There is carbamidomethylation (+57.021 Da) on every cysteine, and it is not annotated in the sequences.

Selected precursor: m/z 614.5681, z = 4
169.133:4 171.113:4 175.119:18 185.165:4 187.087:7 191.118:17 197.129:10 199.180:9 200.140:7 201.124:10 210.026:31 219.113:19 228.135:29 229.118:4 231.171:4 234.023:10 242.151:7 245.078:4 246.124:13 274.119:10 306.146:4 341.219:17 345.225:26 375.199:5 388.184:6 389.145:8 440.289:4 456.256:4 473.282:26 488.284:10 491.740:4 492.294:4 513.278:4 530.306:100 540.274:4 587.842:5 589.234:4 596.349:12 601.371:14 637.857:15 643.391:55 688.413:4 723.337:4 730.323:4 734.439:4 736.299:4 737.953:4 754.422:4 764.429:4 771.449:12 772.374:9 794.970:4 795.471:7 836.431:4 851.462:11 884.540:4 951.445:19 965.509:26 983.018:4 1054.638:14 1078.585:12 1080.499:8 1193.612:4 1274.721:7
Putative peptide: FASWDEMNVLAHGLLQLGQGLR [almost certain]
Monoisotopic mass: 2454.2478 Da
Error: -1.8 ppm
Backbone bonds with an ion: 15 of 21
From protein: Angiopoietin-related protein 4 (ANGPTL4, Q9BY76)
Residues: 35-56
Neutral mass: 2454.243 Da
Explained peaks:
171.113: GL internal
175.119: y1+
191.118: a2+
219.113: b2+
242.151: LQ internal
245.078: DE internal
246.124: SW-CO internal
274.119: SW internal
306.146: b3+
345.225: y3+
389.145: SWD internal
456.256: y4-NH3+
473.282: y4+
513.278: y5-NH3+
530.306: y5+
587.842: y11-NH3++
596.349: y11++
643.391: y6+
688.413: y13++
736.299: b6+
737.953: y14++
754.422: y7-NH3+
771.449: y7+
794.970: y15++
795.471: y15++ 13C
884.540: y8+
1054.638: y10+

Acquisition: Biological source: Homo sapiens. The sample: material: lung tissue; clinical group: adjacent non-malignant lung tissue; method: nanoLC-MS/MS, Q Exactive Plus, data-dependent, label-free. Proteolysis was carried out with trypsin. For these spectra the fragmentation method was HCD.